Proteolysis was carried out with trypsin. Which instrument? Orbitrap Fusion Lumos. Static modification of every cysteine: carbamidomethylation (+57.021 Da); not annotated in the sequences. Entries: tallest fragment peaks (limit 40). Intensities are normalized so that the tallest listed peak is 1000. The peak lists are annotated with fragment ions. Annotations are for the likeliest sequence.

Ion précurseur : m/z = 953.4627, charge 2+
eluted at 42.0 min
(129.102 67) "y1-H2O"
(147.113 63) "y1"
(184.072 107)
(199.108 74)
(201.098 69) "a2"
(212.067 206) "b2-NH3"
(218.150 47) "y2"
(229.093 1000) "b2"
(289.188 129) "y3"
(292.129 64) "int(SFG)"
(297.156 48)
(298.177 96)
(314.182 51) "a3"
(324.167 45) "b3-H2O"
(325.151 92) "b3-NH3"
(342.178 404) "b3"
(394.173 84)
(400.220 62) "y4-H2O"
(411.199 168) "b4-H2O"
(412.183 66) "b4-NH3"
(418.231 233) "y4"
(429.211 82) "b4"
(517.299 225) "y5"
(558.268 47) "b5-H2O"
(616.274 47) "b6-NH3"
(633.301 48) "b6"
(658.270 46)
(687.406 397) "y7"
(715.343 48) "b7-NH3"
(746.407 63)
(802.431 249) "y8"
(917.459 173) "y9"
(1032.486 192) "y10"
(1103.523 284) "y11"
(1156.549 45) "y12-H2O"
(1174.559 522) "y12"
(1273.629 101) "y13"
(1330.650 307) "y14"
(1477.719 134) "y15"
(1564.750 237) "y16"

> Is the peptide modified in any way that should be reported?
Yes. The peptide carries the following: deamidation on N12.

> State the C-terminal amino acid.
It is lysine (K).

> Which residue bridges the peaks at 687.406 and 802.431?
The distance between the peaks is 115.025, which fits the residue mass of asparagine (N) with deamidation, 115.027.

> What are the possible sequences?
NNISFGVAADDN(deam)GIVEAAK
How sure: 99%
Also possible: none close

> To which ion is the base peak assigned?
m/z 229.093 is labelled b2, which refers to the first 2 residues (NN), charge 1+.

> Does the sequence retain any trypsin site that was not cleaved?
None were missed.

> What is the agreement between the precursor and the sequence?
Error in ppm: -0.4 (calculated m/z 953.4631).